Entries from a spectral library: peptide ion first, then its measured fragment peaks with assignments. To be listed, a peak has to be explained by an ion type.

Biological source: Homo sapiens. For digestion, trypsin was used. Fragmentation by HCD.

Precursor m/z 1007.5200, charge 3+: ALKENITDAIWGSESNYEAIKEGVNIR
102.06 17 Imm-E
136.08 100 Imm-Y
157.13 40 a2
159.09 90 Imm-W
175.12 89 y1
200.14 22 NI-CO internal
217.08 21 TD internal
228.13 50 NI internal
244.09 49 EN internal
288.12 23 TDA internal
357.18 20 ENI internal
402.24 16 y3
424.26 16 b4-H2O
442.27 50 b4
558.34 95 y5
669.38 18 y6-H2O
687.38 97 y6
815.47 93 y7
883.43 20 y16^2+
885.47 20 b8
928.57 72 y8
976.48 38 y17^2+
999.60 89 y9
1128.62 58 y10
1291.71 22 y11
Reliability: 0.99

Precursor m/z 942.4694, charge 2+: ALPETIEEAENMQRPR
157.13 13 a2
175.12 12 y1
199.11 7 PE-CO internal
227.10 15 PE internal
246.09 7 NM internal
260.11 7 MQ internal
272.17 25 y2
310.14 9 PET-H2O internal
328.15 17 PET internal
494.26 10 b5-H2O
501.25 8 y8^2+
565.77 14 y9^2+
570.28 7 PETIE internal
737.36 21 y12^2+
784.39 7 y6-NH3
801.42 14 y6
841.89 27 y14-NH3^2+
850.41 100 y14^2+
913.43 7 y7-NH3
933.46 14 p-H2O^2+
933.96 32 p-NH3^2+
984.47 9 y8-NH3
1001.50 8 y8
1113.51 11 y9-NH3
1242.55 12 y10-NH3
1259.58 7 y10
Reliability: 0.99